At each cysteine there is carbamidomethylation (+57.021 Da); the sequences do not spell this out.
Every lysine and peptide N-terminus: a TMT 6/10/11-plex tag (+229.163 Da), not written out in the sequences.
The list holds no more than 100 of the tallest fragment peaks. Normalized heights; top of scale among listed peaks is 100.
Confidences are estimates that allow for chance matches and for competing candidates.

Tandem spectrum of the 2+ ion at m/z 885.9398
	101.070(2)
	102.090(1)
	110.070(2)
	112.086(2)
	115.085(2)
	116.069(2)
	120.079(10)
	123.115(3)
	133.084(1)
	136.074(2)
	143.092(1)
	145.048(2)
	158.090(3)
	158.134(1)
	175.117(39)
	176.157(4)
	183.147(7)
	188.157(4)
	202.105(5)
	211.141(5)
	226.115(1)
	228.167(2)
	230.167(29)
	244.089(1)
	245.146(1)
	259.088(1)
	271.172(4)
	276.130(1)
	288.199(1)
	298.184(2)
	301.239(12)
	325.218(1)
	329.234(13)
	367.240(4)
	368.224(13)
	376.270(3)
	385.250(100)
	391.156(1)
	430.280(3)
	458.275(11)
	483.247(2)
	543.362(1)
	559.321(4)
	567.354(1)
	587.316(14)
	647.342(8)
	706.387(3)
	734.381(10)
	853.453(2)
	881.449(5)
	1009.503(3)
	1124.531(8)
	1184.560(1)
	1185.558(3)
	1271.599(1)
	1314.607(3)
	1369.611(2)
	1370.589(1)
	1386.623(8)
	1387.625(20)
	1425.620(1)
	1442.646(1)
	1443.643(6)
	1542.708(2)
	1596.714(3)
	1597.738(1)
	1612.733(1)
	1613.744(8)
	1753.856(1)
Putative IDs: {"VEEFFQDFDPLR": 0.90}
Chemical formula: C80[13C]4H120N17[15N]O24
Calculated monoisotopic mass: 1769.8827 Da
Error: -10.0 ppm
Intensity explained: 78%
Bond coverage: 11 of 11
Protein: EF-hand domain-containing protein (NEMVEDRAFT_v1g216927, A7SSV0)
Protein's organism: Nematostella vectensis
Measured neutral mass: 1769.865 Da
Peak labels: y1 175.117; y2 288.199; y3 385.250; y5 647.342; y9 1184.560; y11 1442.646; b1 329.234; b2 458.275; b3 587.316; b4 734.381; b5 881.449; b6 1009.503; b7 1124.531; b8 1271.599; b9 1386.623; y1-NH3 158.090; y2-NH3 271.172; y3-H2O 367.240; y3-NH3 368.224; y4-NH3 483.247; y11-NH3 1425.620; a1 301.239; a2 430.280; a3 559.321; a4 706.387; a5 853.453; internal PL-CO 183.147; internal PL 211.141; internal QD 244.089; internal EE 259.088; internal FQ 276.130; internal FQD 391.156; immonium Q 101.070; immonium R-NH3 112.086; immonium F 120.079; intact tag 230.167

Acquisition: This one is from Nematostella vectensis. Sample details: material: decellularized mesoglea (extracellular matrix). Digested with trypsin. Which instrument? Q Exactive.